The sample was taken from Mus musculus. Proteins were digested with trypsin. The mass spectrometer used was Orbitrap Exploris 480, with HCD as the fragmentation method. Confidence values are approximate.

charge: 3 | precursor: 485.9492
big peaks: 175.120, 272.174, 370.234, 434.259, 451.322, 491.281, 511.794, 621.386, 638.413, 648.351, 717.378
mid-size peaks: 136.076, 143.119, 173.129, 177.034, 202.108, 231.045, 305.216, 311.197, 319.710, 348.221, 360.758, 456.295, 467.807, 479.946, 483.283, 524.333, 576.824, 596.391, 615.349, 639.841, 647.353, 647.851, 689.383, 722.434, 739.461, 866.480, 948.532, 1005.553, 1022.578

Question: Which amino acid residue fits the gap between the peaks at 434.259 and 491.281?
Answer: The difference is 57.022, which corresponds to glycine (G), residue mass 57.021.

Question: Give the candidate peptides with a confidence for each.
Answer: [TMTpro]-EGPETPLRPR [very strong]

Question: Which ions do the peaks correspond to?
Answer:
  175.12 y1
  272.17 y2
  305.22 whole tag
  311.20 y5-NH3 2+
  319.71 y5 2+
  370.23 y6 2+
  434.26 b1
  479.95 precursor-H2O 3+
  483.28 y8 2+
  491.28 b2
  511.79 y9 2+
  524.33 y4-NH3
  621.39 y5-NH3
  638.41 y5
  689.38 a4
  717.38 b4
  722.43 y6-NH3
  739.46 y6
  948.53 y8-NH3
  1005.55 y9-NH3
  1022.58 y9